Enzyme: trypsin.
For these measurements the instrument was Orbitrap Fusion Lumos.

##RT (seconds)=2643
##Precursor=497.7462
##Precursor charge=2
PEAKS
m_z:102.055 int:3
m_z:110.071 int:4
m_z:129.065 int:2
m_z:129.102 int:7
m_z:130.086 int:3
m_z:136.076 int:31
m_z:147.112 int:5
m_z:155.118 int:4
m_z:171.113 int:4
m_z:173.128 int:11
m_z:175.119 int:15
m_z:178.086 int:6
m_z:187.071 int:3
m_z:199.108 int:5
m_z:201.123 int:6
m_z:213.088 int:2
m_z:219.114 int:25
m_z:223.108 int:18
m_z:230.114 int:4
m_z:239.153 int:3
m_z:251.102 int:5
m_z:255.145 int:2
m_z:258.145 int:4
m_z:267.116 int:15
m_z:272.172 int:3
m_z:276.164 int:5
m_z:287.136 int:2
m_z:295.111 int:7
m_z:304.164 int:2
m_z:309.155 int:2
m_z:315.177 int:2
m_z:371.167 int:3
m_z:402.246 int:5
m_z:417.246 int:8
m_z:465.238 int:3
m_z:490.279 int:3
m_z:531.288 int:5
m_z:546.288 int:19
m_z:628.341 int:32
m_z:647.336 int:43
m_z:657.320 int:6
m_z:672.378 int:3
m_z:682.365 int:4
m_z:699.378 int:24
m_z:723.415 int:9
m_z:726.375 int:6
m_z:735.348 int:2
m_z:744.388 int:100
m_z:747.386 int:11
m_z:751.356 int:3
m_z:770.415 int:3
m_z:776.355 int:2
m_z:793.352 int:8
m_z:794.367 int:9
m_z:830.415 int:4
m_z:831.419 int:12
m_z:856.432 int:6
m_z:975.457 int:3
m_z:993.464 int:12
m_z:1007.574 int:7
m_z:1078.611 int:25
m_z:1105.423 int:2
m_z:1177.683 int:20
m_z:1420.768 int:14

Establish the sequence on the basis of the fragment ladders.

The precursor m/z of 497.7462 at charge 2+ translates to a neutral mass of 993.478 Da.

The y-ion series, read from the C-terminus, with a start of 19.018 (water plus a proton):
y1 175.119: +156.101 = R
y2 304.164: +129.045 = E
y3 417.246: +113.082 = L/I
y4 546.288: +129.042 = E
y5 647.336: +101.048 = T
y6 744.388: +97.052 = P
y7 831.419: +87.031 = S
The gap from the last y ion to the whole peptide (MH+) is 163.07, which corresponds to Y

Matched peptide: YSPTEIER. Calculated mass: 993.477 Da. Note that the steps do not separate L from I.

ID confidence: 99%
Assigned peaks: 744.388 = y6 | 647.336 = y5 | 136.076 = imm(Y) | 546.288 = y4 | 223.108 = a2 | 175.119 = y1 | 831.419 = y7 | 417.246 = y3 | 726.375 = y6-H2O | 251.102 = b2 | 199.108 = internal PT | 171.113 = internal PT-CO | 102.055 = imm(E) | 304.164 = y2 | 287.136 = y2-NH3